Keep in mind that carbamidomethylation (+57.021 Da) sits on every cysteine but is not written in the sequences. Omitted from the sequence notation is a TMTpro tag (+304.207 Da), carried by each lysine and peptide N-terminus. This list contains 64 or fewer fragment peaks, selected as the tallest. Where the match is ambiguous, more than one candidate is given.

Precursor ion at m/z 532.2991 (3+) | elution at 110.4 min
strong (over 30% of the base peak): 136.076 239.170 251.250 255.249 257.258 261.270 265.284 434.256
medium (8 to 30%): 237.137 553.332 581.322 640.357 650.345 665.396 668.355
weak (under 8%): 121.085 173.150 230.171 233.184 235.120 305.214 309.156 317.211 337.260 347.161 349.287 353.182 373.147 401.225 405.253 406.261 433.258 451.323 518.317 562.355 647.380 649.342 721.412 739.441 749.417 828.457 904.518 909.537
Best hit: EFSVYMT(-18.01)K (confidence 85%)
Modified residues: dehydration on T7; Molecular formula: C62[13C]14H117N11[15N]4O19S; Error: +2.1 ppm; Matched intensity: 28%; Neutral mass: 1593.875 Da; Order taken from the database: M6-T7
What each peak is:
ion	m/z
y1	451.323
y3	665.396
y4	828.457
b1	434.256
b2	581.322
b3	668.355
y3-H2O	647.380
b3-H2O	650.345
b4-H2O	749.417
a1	406.261
a2	553.332
a3	640.357
Imm-Y	136.076
whole tag	305.214

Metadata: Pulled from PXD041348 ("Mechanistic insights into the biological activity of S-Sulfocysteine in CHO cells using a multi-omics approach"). The material is from Cricetulus griseus. Sample conditions: run type: fraction series; strain: CHO-K1 GS; material: cells; extract: tryptic peptides, high pH reversed-phase fraction; fraction: fraction 3. The proteins underwent trypsin digestion. Instrument used: timsTOF Pro.